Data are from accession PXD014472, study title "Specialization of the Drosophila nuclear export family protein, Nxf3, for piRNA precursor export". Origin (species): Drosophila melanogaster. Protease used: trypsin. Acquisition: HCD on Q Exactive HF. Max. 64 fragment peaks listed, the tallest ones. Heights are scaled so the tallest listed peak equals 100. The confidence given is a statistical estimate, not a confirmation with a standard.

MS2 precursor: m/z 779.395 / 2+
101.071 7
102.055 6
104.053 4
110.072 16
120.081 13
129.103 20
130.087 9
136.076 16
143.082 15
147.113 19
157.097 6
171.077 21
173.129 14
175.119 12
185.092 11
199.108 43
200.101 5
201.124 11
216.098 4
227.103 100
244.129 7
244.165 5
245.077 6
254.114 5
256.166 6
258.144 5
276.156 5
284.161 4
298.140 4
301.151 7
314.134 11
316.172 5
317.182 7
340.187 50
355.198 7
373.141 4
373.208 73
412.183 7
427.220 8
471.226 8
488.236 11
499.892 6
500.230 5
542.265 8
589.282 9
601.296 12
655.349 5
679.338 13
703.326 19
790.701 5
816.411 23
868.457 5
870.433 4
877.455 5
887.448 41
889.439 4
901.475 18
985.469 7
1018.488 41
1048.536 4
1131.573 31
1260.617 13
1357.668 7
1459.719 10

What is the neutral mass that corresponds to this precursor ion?
1556.775 Da, which is the difference m/z − 1.00728 multiplied by 2.

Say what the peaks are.
  147.11 y1
  276.16 y2
  373.21 y3
  488.24 y4
  589.28 y5
  703.33 y6
  816.41 y7
  887.45 y8
  1018.49 y9
  1131.57 y10
  1260.62 y11
  1357.67 y12
  679.34 y12²⁺
  201.12 b2
  427.22 b4
  129.10 y1-H2O
  130.09 y1-NH3
  258.14 y2-H2O
  355.20 y3-H2O
  173.13 a2
  157.10 int. SP-CO
  185.09 int. SP
  199.11 int. PE-CO
  216.10 int. NT
  227.10 int. PE
  314.13 int. SPE
  316.17 int. LMA
  340.19 int. PEL
  471.23 int. PELM
  542.27 int. PELMA
  655.35 int. PELMAL
  102.06 imm. E
  104.05 imm. M

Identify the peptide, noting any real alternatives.
LSPELMALNTDPEK (99%)

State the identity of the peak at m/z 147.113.
m/z 147.113 corresponds to y1, i.e. the last residue (K), charge 1+.

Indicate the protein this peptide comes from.
Tripeptidyl-peptidase 2 (TppII, Q9V6K1), residues 188 to 201.

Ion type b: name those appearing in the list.
b2 and b4.

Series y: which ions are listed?
y1, y2, y3, y4, y5, y6, y7, y8, y9, y10, y11 and y12.